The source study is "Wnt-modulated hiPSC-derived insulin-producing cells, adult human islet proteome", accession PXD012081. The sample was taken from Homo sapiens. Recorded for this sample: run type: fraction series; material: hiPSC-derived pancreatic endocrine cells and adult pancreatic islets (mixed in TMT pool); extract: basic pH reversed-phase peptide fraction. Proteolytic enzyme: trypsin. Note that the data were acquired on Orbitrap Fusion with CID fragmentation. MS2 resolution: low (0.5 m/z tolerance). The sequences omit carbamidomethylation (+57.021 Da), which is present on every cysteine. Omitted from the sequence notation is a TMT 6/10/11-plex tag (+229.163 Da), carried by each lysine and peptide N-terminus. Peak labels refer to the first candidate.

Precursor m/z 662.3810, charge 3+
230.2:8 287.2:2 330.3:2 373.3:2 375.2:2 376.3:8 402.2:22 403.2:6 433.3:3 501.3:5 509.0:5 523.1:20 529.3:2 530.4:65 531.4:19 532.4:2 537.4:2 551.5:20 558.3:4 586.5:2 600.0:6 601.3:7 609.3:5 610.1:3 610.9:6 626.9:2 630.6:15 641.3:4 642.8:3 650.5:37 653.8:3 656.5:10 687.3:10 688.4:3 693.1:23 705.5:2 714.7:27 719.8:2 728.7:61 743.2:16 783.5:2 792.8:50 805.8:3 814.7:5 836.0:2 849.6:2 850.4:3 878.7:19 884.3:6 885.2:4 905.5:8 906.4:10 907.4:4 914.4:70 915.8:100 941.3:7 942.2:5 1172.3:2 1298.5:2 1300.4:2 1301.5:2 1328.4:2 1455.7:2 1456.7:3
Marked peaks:
- 376.3: y1 +K
- 433.3: y2 +G
- 530.4: y3 +P
- 601.3: y4 +A
- 884.3: y7 +PEG
- 714.7: y10++ +EKG
- 743.2: y11++ +G
- 792.8: y12++ +V
- 287.2: b1 +G
- 402.2: b2 +D
- 501.3: b3 +V
- 558.3: b4 +G
- 687.3: b5 +E
- 551.5: b7++ +KG
- 600.0: b8++ +P
- 693.1: b10++ +EG
- 1455.7: b11 +A
- 728.7: b11++
- 705.5: y10-H2O++
- 783.5: y12-H2O++
- 523.1: b6++ or y12-NH3+++
- 656.5: parent-H2O+++
- 403.2: b2 13C
- 531.4: y3 13C
- 688.4: b5 13C
- 885.2: y7 13C
First choice: GDVGEKGPEGAPGK
Confidence: confident
Alternatives: n/a
Modified residues: only the fixed ones; Chemical formula: C78[13C]12H148N19[15N]3O27; Error: +0.7 ppm; Bond coverage: 11 of 13; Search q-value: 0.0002; Protein: Collagen alpha-1(II) chain (COL2A1, P02458); Position in protein: 768-781; Protein's organism: Homo sapiens